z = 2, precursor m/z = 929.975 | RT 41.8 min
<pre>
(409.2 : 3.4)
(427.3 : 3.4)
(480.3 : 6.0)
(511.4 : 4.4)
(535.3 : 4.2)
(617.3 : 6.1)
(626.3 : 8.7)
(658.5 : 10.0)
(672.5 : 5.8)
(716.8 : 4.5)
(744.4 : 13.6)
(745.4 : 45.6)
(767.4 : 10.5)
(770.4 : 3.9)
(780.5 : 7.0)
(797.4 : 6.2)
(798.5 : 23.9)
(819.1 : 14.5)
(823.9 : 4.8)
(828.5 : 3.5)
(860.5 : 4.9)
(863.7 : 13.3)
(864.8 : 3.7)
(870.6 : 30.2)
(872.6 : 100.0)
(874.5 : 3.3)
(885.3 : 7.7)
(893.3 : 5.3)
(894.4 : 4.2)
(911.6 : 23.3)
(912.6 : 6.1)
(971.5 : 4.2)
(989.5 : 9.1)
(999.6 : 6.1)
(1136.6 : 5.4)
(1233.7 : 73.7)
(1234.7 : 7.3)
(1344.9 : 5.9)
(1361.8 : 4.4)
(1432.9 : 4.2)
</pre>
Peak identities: 872.6 is y16 2+, 1233.7 is y11, 870.6 is y8, 863.7 is y16-H2O 2+, 767.4 is y14 2+, 658.5 is y6, 989.5 is b9, 626.3 is b6, 1234.7 is y11 M+1, 617.3 is y11 2+, 999.6 is y9, 480.3 is b5-H2O, 1344.9 is y12-NH3, 672.5 is y12-H2O 2+, 1136.6 is y10, 860.5 is b8, 823.9 is y15 2+, 1361.8 is y12, 1432.9 is y13, 971.5 is b9-H2O, 409.2 is b4-H2O, 427.3 is b4
Interpretation: DPLTAQPHEPDVSALIR 90%
Mods: none | Calculated monoisotopic mass: 1857.9585 Da | Cleavages seen: 10 of 16 | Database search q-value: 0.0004 | From protein: Methylglyoxal synthase (mgsA, P42980)

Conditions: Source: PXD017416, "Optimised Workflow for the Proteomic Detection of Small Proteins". The sample was prepared from Bacillus subtilis subsp. subtilis str. 168. The peptides come from proteins digested with trypsin. Fragmentation method: CID. Fragment tolerance: 0.5 m/z.